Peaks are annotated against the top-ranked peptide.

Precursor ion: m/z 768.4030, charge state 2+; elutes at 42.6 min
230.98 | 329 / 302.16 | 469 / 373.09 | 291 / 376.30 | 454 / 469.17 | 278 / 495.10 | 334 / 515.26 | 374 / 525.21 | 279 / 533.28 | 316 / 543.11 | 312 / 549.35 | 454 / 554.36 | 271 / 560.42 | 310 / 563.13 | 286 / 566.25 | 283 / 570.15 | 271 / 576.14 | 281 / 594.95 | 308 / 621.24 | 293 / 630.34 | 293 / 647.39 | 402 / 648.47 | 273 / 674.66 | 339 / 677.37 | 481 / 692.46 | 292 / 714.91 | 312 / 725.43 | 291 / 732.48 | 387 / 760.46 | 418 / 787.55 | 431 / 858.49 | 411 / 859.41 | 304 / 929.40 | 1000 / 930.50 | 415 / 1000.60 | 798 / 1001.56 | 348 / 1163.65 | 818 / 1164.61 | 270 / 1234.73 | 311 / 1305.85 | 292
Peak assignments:
787.55 → y7
858.49 → y8
929.40 → y9
1000.60 → y10
1163.65 → y11
1234.73 → y12
1305.85 → y13
230.98 → b2
302.16 → b3
373.09 → b4
930.50 → y9 13C
1001.56 → y10 13C
1164.61 → y11 13C
ID: TEAAYAAAIESLLGR (99%)
Modified residues: none | Chemical formula: C67H110N18O23 | Matched intensity: 41% | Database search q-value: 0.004 | Order not fixed by the main ion series: T1-E2, I9-R15

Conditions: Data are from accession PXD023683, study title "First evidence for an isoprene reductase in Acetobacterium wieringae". Recorded for this sample: organism: enrichment culture (Acetobacterium wieringae and Comamonas sp.); material: cells; medium: H2/bicarbonate minimal medium; treatment: no isoprene; time: 10 days. Peptides were produced with trypsin as the protease. These are HCD spectra acquired on Orbitrap Fusion Lumos. Fragment tolerance: 0.5 m/z.